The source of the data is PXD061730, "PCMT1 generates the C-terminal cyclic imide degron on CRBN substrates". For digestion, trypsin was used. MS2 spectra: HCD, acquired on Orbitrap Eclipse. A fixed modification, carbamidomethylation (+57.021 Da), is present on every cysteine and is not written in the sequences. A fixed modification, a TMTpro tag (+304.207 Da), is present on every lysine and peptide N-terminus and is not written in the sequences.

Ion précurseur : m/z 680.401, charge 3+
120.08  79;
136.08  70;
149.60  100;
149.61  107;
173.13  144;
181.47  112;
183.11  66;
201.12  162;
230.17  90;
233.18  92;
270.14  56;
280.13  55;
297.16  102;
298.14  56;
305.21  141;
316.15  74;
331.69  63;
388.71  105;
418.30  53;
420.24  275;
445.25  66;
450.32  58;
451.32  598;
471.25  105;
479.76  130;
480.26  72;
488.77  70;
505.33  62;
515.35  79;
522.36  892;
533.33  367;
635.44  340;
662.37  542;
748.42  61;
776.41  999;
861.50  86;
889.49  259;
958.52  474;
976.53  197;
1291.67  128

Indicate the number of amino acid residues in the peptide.
13 amino acid residues.

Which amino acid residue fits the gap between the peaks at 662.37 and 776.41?
Peak-to-peak difference 114.04; matches asparagine (N), residue mass 114.04.

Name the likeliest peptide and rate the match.
1) DLENLSLSDLIAK 99%

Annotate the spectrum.
776.41 -> b_4; 522.36 -> y_2; 451.32 -> y_1; 662.37 -> b_3; 958.52 -> b_6-H2O; 533.33 -> b_2; 635.44 -> y_3; 420.24 -> b_1; 889.49 -> b_5; 976.53 -> b_6; 201.12 -> LS internal; 173.13 -> LS-CO internal; 305.21 -> tag ion; 1291.67 -> b_9; 861.50 -> a_5; 316.15 -> LSD internal; 183.11 -> LS-H2O internal; 505.33 -> a_2; 748.42 -> a_4; 298.14 -> LSD-H2O internal

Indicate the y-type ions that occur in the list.
y1, y2 and y3.

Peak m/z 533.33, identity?
m/z 533.33 is labelled b_2, which refers to the first 2 residues (DL), charge 1+.